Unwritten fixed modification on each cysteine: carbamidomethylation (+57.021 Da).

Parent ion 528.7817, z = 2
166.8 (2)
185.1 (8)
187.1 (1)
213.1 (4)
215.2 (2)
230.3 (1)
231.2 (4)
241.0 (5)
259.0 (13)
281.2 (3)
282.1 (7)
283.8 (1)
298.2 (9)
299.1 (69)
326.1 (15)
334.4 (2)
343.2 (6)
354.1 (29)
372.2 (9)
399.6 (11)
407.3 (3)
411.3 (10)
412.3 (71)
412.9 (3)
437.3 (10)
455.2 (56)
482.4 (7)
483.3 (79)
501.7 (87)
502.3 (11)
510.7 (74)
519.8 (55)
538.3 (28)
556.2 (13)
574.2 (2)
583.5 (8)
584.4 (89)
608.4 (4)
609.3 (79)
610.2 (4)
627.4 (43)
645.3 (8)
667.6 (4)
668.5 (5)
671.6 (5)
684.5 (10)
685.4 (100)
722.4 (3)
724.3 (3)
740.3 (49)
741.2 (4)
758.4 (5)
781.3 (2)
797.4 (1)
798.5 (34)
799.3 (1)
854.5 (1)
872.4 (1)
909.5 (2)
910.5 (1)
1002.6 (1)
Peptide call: EEITTAINR[+10.0083]
Estimated probability: 0.99
Mods: a heavy SILAC label on R9; Formula: C37[13C]6H75N9[15N]4O17; Explained intensity: 62%; Cleavages seen: 7 of 8; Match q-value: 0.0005; From protein: 5-methyltetrahydropteroyltriglutamate--homocysteine methyltransferase (metE, A6QE38); Protein positions: 691-699; Organism: Staphylococcus aureus; Order not shown by the fragments: none
Fragment ions: 185.1 is y1; 299.1 is y2; 412.3 is y3; 483.3 is y4; 584.4 is y5; 685.4 is y6; 343.2 is y6^2; 798.5 is y7; 399.6 is y7^2; 259.0 is b2; 372.2 is b3; 574.2 is b5; 645.3 is b6; 758.4 is b7; 872.4 is b8; 281.2 is y2-H2O; 282.1 is y2-NH3; 668.5 is y6-NH3; 909.5 is y8-H2O; 241.0 is b2-H2O; 354.1 is b3-H2O; 455.2 is b4-H2O; 556.2 is b5-H2O; 627.4 is b6-H2O; 231.2 is a2; 519.8 is parent-H2O^2; 799.3 is y7+i

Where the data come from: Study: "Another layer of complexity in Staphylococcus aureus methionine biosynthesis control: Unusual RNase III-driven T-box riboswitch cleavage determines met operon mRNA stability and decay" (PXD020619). The sample was taken from Staphylococcus aureus subsp. aureus str. Newman. Experimental condition: strain: Newman; material: cells; medium: chemically defined medium without methionine; treatment: methionine addition after methionine deprivation; dose: 10 mM methionine. Protein digestion was performed with trypsin. Low-resolution MS/MS; allow 0.5 m/z on fragment masses.